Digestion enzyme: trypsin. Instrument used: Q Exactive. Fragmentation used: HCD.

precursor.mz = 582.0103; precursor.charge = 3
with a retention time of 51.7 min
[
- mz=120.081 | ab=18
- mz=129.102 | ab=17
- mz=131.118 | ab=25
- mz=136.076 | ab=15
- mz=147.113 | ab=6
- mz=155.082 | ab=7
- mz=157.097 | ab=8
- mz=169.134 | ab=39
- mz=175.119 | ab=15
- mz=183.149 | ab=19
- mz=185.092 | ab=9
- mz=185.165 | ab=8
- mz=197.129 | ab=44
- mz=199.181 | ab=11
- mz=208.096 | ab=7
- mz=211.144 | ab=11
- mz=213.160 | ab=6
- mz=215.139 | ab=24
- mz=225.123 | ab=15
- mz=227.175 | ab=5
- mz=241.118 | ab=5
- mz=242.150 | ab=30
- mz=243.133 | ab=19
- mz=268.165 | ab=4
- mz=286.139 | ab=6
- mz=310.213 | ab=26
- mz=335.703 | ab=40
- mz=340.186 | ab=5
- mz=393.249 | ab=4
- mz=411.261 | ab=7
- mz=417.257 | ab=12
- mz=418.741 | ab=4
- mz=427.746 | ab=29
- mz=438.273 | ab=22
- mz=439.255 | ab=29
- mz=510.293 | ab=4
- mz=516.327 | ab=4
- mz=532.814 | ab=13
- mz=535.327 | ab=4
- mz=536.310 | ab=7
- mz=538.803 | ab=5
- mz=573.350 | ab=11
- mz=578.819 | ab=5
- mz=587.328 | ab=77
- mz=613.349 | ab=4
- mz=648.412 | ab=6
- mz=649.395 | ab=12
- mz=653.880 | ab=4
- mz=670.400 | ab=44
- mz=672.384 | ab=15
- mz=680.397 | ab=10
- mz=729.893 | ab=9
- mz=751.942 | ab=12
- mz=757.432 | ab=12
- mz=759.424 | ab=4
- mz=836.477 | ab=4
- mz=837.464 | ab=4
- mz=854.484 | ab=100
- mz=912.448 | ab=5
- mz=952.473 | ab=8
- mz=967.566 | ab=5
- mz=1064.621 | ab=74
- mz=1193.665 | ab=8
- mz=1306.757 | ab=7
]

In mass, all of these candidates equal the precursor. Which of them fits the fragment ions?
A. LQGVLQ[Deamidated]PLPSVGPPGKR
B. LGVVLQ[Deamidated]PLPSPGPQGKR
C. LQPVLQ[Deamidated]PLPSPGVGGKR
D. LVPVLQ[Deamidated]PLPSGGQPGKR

C = LQPVLQ[Deamidated]PLPSPGVGGKR.

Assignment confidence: 99%
Labelled peaks:
| m/z | ion |
|---|---|
| 129.102 | int GV-CO |
| 155.082 | int PG |
| 157.097 | int GV |
| 169.134 | int PV-CO |
| 175.119 | y1 |
| 183.149 | int PL-CO |
| 185.092 | int PS |
| 185.165 | int VL-CO |
| 197.129 | int PV |
| 211.144 | int PL |
| 213.160 | int VL |
| 215.139 | int LQ[Deamidated]-CO |
| 225.123 | b2-NH3 |
| 242.150 | b2 |
| 243.133 | int LQ[Deamidated] |
| 310.213 | int PVL |
| 335.703 | y7++ |
| 340.186 | int LQ[Deamidated]P |
| 417.257 | y4 |
| 418.741 | y9-H2O++ |
| 427.746 | y9++ |
| 438.273 | b4 |
| 439.255 | int PVLQ[Deamidated] |
| 516.327 | y5 |
| 532.814 | y11++ |
| 536.310 | int PVLQ[Deamidated]P |
| 573.350 | y6 |
| 649.395 | int PVLQ[Deamidated]PL |
| 653.880 | y13++ |
| 670.400 | y7 |
| 680.397 | b6 |
| 751.942 | y15++ |
| 757.432 | y8 |
| 836.477 | y9-H2O |
| 837.464 | y9-NH3 |
| 854.484 | y9 |
| 967.566 | y10 |
| 1064.621 | y11 |
| 1193.665 | y12 |
| 1306.757 | y13 |